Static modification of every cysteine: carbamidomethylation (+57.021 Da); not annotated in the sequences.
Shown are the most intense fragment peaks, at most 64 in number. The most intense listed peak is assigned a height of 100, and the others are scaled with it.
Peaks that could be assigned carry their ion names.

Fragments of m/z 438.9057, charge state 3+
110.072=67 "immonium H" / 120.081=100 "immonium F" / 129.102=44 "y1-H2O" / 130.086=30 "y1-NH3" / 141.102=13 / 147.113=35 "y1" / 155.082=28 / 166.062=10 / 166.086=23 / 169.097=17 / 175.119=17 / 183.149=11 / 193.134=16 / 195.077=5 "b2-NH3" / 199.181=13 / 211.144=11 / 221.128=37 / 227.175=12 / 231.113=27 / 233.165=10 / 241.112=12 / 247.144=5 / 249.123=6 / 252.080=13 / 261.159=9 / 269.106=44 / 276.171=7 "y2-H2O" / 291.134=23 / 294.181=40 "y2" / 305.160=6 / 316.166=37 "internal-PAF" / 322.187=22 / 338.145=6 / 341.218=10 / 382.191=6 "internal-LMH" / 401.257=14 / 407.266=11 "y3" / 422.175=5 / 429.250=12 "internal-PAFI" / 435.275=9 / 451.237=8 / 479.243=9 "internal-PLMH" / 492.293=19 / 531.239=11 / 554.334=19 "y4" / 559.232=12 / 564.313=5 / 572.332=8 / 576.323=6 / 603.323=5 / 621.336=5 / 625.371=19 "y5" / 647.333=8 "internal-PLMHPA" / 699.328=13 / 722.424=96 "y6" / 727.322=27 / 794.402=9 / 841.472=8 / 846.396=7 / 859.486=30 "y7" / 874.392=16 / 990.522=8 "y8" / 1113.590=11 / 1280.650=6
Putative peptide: NPLMHPAFIFK, 0.99
Theoretical neutral mass: 1313.6954 Da
Cleavages seen: 8 of 10
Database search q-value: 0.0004

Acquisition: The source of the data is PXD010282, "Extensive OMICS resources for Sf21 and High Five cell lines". The study's record names Spodoptera frugiperda and Trichoplusia ni. Sample details: strain: Sf21; material: cells; extract: tryptic peptides, high pH reversed-phase prefractionated; method: MaxQuant Andromeda peak list, HCD FTMS. Protein cleavage by trypsin. Peaks come from MaxQuant's processed lists, in which most multiply charged fragments are given as 1+.